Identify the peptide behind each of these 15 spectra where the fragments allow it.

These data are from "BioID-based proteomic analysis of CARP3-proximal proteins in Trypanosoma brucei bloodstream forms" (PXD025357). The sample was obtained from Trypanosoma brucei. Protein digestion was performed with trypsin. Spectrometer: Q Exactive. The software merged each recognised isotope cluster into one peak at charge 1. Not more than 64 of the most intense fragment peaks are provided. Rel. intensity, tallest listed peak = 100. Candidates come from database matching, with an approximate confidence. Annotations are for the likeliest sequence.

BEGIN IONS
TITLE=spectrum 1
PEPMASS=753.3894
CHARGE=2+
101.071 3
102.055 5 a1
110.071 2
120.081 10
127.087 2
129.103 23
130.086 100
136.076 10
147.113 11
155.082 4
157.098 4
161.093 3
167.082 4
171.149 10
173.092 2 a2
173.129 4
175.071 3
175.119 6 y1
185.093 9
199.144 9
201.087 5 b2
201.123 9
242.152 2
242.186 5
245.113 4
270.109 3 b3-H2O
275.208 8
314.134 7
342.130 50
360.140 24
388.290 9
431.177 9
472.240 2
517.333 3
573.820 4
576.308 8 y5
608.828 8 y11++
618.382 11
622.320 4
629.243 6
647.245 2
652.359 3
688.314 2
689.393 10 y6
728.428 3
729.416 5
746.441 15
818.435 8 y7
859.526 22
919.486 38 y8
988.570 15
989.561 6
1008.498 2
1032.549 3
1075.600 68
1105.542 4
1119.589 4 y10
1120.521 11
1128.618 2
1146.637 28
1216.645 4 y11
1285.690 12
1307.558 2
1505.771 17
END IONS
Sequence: EASPSITELSNVTR isolated at M+2
Estimated probability: 99%
Modified residues: none
Bonds covered: 8 of 13
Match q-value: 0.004

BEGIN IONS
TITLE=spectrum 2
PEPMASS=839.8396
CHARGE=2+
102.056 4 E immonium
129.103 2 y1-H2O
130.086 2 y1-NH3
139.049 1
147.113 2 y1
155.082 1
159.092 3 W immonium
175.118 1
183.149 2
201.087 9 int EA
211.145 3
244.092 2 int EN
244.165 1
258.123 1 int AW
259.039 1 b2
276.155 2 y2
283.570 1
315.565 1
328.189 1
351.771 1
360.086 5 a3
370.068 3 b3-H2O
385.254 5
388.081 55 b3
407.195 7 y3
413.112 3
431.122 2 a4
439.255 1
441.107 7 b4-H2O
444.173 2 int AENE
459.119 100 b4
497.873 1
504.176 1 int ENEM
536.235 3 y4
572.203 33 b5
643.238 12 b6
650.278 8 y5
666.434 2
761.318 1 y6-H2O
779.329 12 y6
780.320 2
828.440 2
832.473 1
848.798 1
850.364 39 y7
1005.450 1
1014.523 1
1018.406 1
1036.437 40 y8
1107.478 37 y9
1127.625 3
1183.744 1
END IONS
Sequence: C[Pyro-carbamidomethyl]DEALAWAENEMEK
Estimated probability: 75%

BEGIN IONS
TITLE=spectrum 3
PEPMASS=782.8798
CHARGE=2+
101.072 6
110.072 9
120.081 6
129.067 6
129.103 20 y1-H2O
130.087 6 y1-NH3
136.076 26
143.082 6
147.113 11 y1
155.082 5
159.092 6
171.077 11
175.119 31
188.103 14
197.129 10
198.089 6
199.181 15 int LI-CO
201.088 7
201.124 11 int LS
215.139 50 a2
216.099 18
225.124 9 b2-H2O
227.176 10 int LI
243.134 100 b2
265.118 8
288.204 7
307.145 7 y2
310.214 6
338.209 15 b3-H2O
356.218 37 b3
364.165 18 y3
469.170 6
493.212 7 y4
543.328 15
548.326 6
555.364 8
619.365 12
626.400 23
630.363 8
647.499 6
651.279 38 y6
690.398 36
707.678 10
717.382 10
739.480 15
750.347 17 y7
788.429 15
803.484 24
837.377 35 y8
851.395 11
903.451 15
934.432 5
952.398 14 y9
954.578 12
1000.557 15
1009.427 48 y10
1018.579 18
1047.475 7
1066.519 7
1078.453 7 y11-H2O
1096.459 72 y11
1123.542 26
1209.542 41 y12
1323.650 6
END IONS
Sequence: ELILSGN[Deamidated]SVGTEGC[Carbamidomethyl]K
Estimated probability: 99%
Modified residues: deamidation on N7 and carbamidomethylation on C14
Bonds covered: 12 of 14
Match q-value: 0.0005

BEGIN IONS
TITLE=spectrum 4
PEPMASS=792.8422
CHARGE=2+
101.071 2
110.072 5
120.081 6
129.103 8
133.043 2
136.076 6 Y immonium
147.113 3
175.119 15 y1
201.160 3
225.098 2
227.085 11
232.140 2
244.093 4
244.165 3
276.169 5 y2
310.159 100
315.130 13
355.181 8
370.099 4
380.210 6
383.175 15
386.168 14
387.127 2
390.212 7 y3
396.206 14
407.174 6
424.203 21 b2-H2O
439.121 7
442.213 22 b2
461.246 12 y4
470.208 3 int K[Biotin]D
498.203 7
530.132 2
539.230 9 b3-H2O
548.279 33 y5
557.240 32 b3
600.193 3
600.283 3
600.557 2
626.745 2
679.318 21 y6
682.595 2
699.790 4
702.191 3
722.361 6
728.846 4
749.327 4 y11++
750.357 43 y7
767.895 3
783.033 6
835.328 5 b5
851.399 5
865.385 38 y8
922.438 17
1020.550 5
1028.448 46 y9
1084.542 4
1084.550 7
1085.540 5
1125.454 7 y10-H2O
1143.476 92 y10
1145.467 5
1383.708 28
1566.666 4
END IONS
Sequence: SK[Biotin]DYDAMSANTR
Estimated probability: 90%
Modified residues: biotinylation on K2
Bonds covered: 11 of 11
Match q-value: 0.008

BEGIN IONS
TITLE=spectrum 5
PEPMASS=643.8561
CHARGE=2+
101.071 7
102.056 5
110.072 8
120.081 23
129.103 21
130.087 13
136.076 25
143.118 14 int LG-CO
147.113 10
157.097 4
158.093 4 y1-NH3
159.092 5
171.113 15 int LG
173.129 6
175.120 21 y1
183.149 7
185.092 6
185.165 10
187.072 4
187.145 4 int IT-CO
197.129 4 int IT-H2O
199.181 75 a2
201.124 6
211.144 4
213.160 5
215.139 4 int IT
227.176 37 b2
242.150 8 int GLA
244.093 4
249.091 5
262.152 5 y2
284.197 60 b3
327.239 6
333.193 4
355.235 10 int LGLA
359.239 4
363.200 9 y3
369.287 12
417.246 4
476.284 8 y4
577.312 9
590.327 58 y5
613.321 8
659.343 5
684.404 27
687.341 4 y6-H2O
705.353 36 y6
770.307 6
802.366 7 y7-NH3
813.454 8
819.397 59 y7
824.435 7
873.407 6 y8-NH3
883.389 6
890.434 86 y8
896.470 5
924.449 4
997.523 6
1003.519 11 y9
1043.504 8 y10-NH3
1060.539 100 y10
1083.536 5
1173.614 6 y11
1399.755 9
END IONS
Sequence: ILGLANN[Deamidated]NITSR
Estimated probability: 98%
Modified residues: deamidation on N7
Bonds covered: 11 of 11
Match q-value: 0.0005

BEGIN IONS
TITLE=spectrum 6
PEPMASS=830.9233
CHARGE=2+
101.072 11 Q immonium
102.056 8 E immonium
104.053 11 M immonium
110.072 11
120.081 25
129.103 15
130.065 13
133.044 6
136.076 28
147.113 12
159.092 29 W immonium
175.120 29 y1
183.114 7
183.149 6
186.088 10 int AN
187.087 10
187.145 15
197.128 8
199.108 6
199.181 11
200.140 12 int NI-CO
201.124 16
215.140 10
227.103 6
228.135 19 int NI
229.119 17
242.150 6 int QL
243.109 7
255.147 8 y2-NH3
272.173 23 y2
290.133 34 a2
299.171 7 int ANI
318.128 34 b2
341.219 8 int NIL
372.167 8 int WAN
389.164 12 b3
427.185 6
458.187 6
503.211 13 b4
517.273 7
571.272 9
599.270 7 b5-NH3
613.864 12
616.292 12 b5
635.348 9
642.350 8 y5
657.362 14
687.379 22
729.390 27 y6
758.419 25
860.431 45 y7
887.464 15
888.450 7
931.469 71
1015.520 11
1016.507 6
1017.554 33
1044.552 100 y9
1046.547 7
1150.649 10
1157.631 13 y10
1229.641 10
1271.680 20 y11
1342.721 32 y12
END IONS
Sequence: MWANILAMSEQLPR isolated at M+1
Estimated probability: 99%
Modified residues: none
Bonds covered: 9 of 13
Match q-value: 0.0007

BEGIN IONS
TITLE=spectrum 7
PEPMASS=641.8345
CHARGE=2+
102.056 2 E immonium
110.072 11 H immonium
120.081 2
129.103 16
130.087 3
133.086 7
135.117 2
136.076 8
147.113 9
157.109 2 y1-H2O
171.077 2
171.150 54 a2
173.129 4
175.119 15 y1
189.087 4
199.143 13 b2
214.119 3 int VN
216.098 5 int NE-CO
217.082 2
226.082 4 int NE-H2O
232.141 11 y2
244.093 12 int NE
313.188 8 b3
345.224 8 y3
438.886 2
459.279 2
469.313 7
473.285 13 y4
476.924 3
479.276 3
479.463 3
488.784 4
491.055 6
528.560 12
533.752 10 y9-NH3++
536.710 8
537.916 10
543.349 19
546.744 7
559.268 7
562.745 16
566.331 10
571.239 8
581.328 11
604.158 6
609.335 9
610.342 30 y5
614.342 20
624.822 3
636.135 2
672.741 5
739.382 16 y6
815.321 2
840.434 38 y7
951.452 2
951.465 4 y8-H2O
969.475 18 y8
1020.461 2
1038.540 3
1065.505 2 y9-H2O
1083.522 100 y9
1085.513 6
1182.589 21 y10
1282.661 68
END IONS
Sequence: VVNETEHQLGR isolated at M+1
Estimated probability: 99%
Modified residues: none
Bonds covered: 10 of 10
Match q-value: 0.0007

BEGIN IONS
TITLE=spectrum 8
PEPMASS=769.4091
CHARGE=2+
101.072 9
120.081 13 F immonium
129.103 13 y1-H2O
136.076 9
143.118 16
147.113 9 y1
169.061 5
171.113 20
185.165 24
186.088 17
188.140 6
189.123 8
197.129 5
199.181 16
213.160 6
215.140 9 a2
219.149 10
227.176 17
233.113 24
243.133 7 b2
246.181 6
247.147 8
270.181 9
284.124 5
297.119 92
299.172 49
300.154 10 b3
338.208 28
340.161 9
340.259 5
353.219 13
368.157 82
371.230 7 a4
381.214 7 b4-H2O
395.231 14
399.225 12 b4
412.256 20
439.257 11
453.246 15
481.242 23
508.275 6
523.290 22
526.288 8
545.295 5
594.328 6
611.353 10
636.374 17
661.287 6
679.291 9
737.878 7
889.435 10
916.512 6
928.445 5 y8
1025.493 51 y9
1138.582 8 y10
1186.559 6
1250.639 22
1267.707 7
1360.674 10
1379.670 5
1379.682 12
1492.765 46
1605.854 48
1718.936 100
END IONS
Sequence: ELGVIPTAFFDAEK isolated at M+1
Estimated probability: 70%

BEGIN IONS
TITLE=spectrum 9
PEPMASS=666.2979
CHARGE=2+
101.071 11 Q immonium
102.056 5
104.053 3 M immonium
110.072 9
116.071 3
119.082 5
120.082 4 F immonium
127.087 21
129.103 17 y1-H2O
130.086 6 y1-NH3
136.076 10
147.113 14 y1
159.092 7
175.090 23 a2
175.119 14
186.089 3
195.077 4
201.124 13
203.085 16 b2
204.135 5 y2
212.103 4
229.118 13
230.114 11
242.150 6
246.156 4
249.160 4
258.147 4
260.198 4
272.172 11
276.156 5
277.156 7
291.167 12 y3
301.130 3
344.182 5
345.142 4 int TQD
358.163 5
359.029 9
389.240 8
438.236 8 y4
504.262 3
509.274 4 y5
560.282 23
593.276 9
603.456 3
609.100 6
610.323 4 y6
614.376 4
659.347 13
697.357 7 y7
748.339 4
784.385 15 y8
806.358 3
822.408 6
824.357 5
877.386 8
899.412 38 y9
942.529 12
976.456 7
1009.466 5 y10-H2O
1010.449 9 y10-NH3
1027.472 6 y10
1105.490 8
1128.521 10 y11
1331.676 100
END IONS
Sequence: AMTQDSSTAFSGK isolated at M+1
Estimated probability: 90%
Modified residues: none
Bonds covered: 11 of 12
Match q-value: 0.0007

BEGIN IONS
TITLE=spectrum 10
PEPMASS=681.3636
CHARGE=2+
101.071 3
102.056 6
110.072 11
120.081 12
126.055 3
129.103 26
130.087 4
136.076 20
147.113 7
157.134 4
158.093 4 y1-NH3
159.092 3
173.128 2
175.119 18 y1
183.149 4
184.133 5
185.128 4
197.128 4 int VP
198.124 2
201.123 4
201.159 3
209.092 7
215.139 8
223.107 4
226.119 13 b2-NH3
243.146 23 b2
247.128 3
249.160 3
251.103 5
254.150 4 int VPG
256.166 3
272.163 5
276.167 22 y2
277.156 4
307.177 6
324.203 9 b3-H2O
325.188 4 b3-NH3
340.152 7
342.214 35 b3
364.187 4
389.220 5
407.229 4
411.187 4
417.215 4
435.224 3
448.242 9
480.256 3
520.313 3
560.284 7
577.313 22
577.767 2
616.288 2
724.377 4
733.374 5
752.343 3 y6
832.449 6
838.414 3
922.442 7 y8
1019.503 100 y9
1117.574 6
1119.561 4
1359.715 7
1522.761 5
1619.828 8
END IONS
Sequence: NKVPGIMMVDTR isolated at M+1
Estimated probability: 90%
Modified residues: none
Bonds covered: 6 of 11
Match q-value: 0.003

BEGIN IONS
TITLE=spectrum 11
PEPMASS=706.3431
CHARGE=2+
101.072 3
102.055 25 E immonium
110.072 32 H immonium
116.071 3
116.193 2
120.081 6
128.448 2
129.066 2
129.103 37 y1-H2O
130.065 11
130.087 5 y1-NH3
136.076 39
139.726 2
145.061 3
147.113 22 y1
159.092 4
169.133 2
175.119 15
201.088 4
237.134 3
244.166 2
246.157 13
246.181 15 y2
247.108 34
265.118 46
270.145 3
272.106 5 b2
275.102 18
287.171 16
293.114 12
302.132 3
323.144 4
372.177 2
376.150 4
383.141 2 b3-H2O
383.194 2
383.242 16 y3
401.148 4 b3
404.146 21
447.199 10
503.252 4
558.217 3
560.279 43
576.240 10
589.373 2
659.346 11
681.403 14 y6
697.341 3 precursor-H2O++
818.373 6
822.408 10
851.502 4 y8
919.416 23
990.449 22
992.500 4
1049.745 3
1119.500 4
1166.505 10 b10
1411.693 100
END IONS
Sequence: C[Pyro-carbamidomethyl]KEC[Carbamidomethyl]GINALHVK
Estimated probability: 75%

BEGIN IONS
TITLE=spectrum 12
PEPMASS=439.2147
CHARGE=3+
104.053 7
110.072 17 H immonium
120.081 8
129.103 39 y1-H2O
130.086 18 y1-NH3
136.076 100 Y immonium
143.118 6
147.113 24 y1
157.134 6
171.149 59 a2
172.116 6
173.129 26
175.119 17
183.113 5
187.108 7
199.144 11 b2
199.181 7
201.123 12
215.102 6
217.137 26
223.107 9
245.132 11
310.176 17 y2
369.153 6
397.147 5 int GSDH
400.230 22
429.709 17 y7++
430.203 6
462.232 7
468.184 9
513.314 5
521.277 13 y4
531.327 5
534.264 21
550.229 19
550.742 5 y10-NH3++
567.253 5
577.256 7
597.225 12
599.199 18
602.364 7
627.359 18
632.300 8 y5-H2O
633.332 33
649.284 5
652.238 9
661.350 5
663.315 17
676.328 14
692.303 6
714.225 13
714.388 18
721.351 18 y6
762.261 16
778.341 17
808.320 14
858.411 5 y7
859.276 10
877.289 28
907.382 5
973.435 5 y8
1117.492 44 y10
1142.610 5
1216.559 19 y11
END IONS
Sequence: VVGSDHAT[Formyl]PNYK
Estimated probability: 90%
Modified residues: formylation on T8
Bonds covered: 8 of 11
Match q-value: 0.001

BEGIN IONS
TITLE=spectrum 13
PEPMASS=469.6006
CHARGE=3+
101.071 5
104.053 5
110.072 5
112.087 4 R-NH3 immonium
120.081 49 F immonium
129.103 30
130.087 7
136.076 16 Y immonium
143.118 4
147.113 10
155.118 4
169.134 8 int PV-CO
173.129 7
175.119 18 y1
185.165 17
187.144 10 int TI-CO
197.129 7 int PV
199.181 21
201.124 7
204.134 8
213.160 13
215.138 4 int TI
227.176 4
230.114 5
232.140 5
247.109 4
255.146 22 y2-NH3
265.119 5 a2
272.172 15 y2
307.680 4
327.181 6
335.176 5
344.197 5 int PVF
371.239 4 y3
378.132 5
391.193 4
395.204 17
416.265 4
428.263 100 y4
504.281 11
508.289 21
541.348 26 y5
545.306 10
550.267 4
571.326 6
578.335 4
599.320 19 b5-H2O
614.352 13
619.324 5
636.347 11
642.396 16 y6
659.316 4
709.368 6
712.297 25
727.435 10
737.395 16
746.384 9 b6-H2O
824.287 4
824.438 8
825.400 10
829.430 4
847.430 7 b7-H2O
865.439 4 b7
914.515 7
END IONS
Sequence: EYKPVFTIGVPR isolated at M+1
Estimated probability: 99%
Modified residues: none
Bonds covered: 6 of 11
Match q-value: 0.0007

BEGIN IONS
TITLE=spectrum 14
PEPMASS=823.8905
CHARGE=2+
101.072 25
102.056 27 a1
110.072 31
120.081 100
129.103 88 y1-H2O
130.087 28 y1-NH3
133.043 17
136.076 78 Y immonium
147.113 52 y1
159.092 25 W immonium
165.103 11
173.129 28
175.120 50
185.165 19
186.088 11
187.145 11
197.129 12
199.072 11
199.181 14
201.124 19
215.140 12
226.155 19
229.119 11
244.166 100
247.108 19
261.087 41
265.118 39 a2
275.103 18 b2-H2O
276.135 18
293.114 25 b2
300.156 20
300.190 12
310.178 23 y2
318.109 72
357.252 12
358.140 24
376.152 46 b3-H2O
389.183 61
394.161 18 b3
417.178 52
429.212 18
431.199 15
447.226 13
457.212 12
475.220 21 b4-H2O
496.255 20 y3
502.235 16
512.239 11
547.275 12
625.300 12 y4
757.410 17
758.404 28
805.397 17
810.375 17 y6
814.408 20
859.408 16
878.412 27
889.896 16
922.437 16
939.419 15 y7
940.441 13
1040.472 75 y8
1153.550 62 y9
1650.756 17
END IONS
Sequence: EYTVLTEANEWYK isolated at M+1
Estimated probability: 99%
Modified residues: none
Bonds covered: 10 of 12
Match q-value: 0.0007

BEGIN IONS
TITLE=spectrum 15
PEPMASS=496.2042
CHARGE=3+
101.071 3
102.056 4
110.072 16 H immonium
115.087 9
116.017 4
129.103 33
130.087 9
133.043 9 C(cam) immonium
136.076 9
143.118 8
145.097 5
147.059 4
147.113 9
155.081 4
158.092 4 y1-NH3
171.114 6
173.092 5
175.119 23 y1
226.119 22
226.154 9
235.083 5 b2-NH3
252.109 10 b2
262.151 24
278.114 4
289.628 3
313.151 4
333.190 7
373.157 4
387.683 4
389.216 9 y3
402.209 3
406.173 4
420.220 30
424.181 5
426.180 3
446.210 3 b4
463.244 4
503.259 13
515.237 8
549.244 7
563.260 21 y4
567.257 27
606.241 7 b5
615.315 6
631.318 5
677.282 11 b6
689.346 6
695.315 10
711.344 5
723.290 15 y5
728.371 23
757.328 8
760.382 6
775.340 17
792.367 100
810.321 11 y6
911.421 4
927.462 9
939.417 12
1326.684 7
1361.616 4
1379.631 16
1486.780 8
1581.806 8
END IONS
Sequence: NHPPC[Carbamidomethyl]ASC[Carbamidomethyl]C[Propionamide]VDR
Estimated probability: 90%
Modified residues: carbamidomethylation on C5, carbamidomethylation on C8 and propionamide on C9
Bonds covered: 8 of 11
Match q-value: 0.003